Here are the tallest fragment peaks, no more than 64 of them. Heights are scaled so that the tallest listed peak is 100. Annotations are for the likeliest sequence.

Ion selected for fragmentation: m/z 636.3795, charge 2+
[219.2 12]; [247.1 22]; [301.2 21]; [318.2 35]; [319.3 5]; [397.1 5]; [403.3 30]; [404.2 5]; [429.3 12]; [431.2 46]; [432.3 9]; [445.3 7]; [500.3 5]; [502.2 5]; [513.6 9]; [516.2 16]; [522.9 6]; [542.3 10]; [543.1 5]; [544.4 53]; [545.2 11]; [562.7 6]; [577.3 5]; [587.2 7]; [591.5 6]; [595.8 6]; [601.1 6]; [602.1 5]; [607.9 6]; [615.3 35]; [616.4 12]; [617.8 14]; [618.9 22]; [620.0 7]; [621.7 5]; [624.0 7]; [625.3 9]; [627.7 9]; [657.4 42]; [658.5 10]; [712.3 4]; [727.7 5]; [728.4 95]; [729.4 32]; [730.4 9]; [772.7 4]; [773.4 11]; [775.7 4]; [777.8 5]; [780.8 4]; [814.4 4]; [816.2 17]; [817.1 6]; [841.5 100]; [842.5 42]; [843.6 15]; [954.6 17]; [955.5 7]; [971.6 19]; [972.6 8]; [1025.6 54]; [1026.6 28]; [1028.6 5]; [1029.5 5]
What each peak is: 301.2 = y3 +GPK; 429.3 = y4 +Q; 542.3 = y5 +L; 657.4 = y6 +D; 728.4 = y7 +A; 841.5 = y8 +L; 954.6 = y9 +I; 1025.6 = y10 +A; 513.6 = y10^2+; 247.1 = b2 +FV; 318.2 = b3 +A; 431.2 = b4 +I; 544.4 = b5 +L; 615.3 = b6 +A; 843.6 = b8 +DL; 971.6 = b9 +Q; 1028.6 = b10 +G; 712.3 = b7-H2O; 219.2 = a2; 403.3 = a4; 432.3 = b4 M+1; 545.2 = b5 M+1; 616.4 = b6 M+1; 658.5 = y6 M+1; 729.4 = y7 M+1; 842.5 = y8 M+1; 955.5 = y9 M+1; 972.6 = b9 M+1; 1026.6 = y10 M+1
Best candidate: FVAILADLQGPK - 0.99
PTMs: none; Matched intensity: 76%; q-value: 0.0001; Order not shown by the fragments: F1-V2, P11-K12

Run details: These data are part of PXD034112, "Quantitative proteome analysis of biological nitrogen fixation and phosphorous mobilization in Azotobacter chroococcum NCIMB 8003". The sample: organism: Azotobacter chroococcum; strain: NCIMB 8003; material: cells. The protease used was trypsin. For these measurements the instrument was Orbitrap Fusion and fragmentation was done by CID. Fragments were measured at unit resolution, so match them within 0.5 m/z.